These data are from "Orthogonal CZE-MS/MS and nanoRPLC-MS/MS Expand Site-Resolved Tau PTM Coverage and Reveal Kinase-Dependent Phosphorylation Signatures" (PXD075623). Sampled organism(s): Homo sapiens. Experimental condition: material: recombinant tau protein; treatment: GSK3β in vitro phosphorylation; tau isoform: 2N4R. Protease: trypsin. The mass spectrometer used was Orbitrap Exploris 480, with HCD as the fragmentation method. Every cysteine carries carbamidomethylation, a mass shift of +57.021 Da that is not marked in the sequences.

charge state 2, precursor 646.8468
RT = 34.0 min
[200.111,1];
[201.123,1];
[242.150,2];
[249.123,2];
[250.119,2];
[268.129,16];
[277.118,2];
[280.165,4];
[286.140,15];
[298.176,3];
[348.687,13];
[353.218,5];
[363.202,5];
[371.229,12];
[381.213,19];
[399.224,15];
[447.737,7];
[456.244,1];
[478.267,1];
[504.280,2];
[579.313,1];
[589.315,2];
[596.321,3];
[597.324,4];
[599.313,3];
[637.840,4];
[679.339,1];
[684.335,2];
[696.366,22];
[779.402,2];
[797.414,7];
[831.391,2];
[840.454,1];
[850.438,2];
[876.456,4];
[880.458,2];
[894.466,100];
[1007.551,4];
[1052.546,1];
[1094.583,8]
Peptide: TPSLPTPPTREP
Match confidence: high, 99%
Other candidates: nothing close
Chemical formula: C57H93N15O19
Calculated mass: 1291.6772 Da
Explained intensity: 90%
Bonds covered: 8 of 11
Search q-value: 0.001
Species: Homo sapiens
Precursor neutral mass: 1291.679 Da
Peptide ends: one end was not made by the enzyme
Stretches of unproven order: P8-E11
What each peak is: 201.123 -> internal SL, 268.129 -> b3-H2O+, 280.165 -> internal PSL-H2O, 286.140 -> b3+, 298.176 -> internal PSL, 348.687 -> y6++, 371.229 -> a4+, 381.213 -> b4-H2O+, 399.224 -> b4+, 447.737 -> y8++, 478.267 -> b5-H2O+, 504.280 -> y9++, 579.313 -> b6-H2O+, 589.315 -> b11++, 596.321 -> y11++, 597.324 -> b6+, 599.313 -> y5+, 637.840 -> prec-H2O++, 679.339 -> y6-NH3+, 696.366 -> y6+, 779.402 -> y7-H2O+, 797.414 -> y7+, 876.456 -> y8-H2O+, 894.466 -> y8+, 1007.551 -> y9+, 1094.583 -> y10+